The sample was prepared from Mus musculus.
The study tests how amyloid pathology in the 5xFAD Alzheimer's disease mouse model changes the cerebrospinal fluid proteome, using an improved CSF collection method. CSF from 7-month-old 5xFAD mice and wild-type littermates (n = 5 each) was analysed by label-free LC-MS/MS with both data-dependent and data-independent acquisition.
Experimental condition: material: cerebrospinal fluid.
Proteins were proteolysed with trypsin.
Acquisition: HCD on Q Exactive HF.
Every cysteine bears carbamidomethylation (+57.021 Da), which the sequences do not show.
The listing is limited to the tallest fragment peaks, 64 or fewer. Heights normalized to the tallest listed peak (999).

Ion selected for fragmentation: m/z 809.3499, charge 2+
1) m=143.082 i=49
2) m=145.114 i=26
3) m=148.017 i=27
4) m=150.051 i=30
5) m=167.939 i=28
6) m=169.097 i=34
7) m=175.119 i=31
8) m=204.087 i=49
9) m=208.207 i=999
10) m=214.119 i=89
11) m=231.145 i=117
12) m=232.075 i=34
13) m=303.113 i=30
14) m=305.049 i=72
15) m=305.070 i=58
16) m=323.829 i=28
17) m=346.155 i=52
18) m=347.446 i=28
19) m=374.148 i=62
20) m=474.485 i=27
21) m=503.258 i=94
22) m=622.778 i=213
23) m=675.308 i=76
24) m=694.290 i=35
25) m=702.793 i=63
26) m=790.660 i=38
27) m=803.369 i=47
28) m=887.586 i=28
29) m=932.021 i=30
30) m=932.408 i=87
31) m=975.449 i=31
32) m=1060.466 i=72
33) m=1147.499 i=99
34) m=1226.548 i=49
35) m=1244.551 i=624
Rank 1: AAACPSGAEQGDAAGER - confident, 99%
Error: +0.2 ppm
Matched intensity: 52%
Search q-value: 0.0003
Precursor neutral mass: 1616.685 Da
Residues the ladder does not order: G7-A8, G11-D12, A13-E16
Assignments: 175.119: y1, 503.258: y5, 675.308: y7, 803.369: y8, 932.408: y9, 1060.466: y11, 1147.499: y12, 1244.551: y13, 622.778: y13++, 702.793: y14++, 143.082: b2, 214.119: b3, 374.148: b4, 1226.548: y13-H2O, 694.290: y14-NH3++, 346.155: a4, 232.075: internal-AC, 303.113: internal-AAC